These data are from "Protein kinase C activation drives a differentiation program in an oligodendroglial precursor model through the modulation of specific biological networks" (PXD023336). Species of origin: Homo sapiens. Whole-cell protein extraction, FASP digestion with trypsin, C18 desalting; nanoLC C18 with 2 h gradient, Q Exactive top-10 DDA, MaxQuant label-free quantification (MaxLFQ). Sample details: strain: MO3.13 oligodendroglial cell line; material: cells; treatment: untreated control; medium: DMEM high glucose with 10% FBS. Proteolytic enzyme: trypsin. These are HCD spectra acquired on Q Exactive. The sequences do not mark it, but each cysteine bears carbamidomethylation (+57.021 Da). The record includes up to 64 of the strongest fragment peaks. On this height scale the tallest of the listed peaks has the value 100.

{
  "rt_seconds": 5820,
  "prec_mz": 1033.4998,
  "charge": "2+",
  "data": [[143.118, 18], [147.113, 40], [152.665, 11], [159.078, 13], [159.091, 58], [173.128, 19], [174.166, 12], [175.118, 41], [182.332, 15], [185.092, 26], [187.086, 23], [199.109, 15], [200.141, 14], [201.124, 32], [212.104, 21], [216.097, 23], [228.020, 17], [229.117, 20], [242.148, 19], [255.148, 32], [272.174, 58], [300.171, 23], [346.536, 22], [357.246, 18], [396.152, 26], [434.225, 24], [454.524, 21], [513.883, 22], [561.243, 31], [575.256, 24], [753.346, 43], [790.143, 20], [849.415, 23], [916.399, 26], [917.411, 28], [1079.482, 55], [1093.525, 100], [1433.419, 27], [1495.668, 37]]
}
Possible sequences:
* WITGLSWEPLHANPECR, fairly confident, 90%
Chemical formula: C93H136N26O26S
Calculated monoisotopic mass: 2064.9840 Da
Source protein: Notchless protein homolog 1 (NLE1, Q9NVX2)
Protein positions: 201-217
Taxon: Homo sapiens
Precursor neutral mass: 2064.985 Da
Residues whose order the peaks leave open: W1-I2, T3-L5, S6-E8, P9-N13, P14-C16
Assignments: y9 at 1093.525; a2 at 272.174; Imm-W at 159.091; y1 at 175.118; y12 at 1495.668; y4 at 561.243; b2 at 300.171